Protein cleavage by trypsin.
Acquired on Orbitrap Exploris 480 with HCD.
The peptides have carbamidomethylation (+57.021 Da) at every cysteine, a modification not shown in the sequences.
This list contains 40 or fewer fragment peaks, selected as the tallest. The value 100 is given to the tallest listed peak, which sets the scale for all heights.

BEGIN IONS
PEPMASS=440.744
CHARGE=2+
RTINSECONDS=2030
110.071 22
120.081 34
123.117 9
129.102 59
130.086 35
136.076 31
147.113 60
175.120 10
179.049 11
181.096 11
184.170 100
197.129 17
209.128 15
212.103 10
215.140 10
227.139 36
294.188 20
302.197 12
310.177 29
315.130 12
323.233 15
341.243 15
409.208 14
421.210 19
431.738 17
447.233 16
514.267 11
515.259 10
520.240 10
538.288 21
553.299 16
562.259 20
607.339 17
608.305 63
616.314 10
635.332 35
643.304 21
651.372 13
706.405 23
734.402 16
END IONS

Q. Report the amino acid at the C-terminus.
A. That is lysine (K).

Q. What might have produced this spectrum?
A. QTLVEYK 98%

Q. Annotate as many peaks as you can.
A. 147.113 y1, 129.102 y1-18, 130.086 y1-17, 136.076 Y immonium, 310.177 y2, 538.288 y4, 421.210 y3-18, 431.738 p-18^2+, 553.299 b5-18, 734.402 y6-18, 651.372 y5, 212.103 b2-18

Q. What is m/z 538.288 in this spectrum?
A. The peak at m/z 538.288 belongs to y4, i.e. the last 4 residues (VEYK), charge 1+.

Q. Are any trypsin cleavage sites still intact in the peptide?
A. The peptide contains none.